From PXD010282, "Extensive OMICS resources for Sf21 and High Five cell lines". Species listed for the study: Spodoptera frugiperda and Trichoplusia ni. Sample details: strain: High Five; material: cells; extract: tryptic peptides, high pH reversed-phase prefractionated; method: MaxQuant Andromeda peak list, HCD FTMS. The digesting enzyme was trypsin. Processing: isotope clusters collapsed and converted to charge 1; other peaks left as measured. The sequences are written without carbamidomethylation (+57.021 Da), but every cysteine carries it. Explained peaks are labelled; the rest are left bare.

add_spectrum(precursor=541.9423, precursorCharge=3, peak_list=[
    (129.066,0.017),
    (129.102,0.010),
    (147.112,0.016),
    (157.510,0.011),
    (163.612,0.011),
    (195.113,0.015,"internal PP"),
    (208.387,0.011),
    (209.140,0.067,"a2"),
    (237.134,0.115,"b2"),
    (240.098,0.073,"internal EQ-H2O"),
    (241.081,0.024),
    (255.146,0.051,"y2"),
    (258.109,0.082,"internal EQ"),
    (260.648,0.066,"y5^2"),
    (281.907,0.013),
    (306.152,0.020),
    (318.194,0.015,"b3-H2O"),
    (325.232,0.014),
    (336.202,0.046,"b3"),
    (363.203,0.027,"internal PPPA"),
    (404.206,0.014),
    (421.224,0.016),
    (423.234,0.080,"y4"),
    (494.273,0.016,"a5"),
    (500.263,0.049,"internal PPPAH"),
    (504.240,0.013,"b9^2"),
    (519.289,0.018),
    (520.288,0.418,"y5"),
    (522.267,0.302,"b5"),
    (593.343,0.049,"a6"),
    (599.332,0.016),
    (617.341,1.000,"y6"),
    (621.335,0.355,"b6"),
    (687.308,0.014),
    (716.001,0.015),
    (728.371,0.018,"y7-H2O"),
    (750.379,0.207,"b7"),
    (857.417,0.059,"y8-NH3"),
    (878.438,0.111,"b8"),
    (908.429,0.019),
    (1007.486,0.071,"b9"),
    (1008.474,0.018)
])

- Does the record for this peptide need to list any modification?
  The answer is no.

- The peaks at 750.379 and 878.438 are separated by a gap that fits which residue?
  Gap of 128.059 observed, consistent with residue mass 128.059 for glutamine (Q).

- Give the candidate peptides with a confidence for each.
  #1 HVVGEVEQEPPPAHV (prob. 99%)

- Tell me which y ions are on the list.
  y2, y4, y5 and y6.

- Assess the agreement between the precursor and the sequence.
  The mass error is -0.1 ppm, as the calculated m/z is 541.9424.